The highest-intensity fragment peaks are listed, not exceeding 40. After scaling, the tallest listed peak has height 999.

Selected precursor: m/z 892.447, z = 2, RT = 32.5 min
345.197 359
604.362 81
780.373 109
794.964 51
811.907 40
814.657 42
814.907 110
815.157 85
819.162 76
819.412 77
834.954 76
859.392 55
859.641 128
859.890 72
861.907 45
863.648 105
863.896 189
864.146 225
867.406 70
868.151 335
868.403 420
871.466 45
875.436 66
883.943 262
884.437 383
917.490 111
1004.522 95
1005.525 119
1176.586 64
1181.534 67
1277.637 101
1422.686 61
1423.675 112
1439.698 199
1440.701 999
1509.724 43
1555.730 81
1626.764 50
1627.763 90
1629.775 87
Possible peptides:
1. (tmt)-N(deam)YTGNSPSENNK(tmt): 0.60
Precursor neutral mass: 1782.879 Da
What each peak is: b1 = 345.197 | y3 = 604.362 | b5 = 780.373 | b6 = 867.406 | precursor-17^2+ = 883.943 | precursor-17^2+ isotope = 884.437 | y6 = 917.490 | y7 = 1004.522 | y7 isotope = 1005.525 | y11 = 1439.698

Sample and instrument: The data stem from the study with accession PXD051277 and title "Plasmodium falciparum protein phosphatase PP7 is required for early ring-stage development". Taxon: Plasmodium falciparum 3D7. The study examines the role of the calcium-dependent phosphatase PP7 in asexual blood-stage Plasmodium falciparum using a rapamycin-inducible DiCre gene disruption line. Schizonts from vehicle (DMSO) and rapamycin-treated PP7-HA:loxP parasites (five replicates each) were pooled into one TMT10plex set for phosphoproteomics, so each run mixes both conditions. Sample details: strain: 3D7 DiCre PP7-HA:loxP; material: schizonts (saponin-lysed parasite pellet); medium: RPMI 1640 with Albumax II in human erythrocytes; extract: SMOAC phosphopeptide enrichment, basic reversed-phase fractionation; tmt channels: vehicle (DMSO) vs rapamycin-induced PP7 disruption, 5 each; fraction: fraction 4. The peptides come from proteins digested with trypsin. Peptides were fragmented with CID and the spectra were recorded on Orbitrap Eclipse.